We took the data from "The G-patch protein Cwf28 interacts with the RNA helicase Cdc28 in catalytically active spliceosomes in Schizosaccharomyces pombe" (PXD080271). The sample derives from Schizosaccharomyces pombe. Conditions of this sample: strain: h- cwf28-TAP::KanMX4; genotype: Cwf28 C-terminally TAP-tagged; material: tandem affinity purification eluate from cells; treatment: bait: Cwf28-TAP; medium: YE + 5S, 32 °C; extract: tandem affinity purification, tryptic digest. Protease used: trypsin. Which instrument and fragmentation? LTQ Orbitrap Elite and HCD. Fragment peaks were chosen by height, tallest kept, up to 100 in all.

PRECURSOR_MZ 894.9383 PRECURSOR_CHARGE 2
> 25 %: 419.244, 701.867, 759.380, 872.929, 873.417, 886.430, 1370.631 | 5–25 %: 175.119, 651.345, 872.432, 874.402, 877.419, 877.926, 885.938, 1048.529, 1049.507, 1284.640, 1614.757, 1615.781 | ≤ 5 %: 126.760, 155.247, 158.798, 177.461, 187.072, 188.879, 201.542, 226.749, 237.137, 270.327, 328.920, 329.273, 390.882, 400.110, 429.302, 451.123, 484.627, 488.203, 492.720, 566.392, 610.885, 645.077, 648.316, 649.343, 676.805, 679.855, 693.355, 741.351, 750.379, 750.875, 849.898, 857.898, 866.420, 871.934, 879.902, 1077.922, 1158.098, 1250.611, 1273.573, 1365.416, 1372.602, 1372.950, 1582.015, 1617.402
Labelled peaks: y1 = 175.119 | y3 = 419.244 | y5 = 648.316 | y9 = 1048.529 | y11++ = 651.345 | y12++ = 701.867 | y13++ = 759.380 | y15++ = 866.420 | b5 = 488.203 | b7 = 741.351 | b13 = 1370.631 | b15 = 1614.757 | y11-NH3 = 1284.640 | y12-NH3++ = 693.355 | y13-H2O++ = 750.379 | y13-NH3++ = 750.875 | b9-H2O = 877.419 | precursor-H2O++ = 885.938 | precursor-NH3++ = 886.430
Call: GVDDTPRPGFVNDMLR
Estimated probability: 0.99
Modified residues: none
Calculated monoisotopic mass: 1787.8625 Da
Precursor mass error: -0.2 ppm
Matched intensity: 67%
Bond coverage: 8 of 15
Species: Schizosaccharomyces pombe
Measured neutral mass: 1787.862 Da
Order taken from the database: V2-D3, P6-R7, P8-V11, N12-D13, M14-L15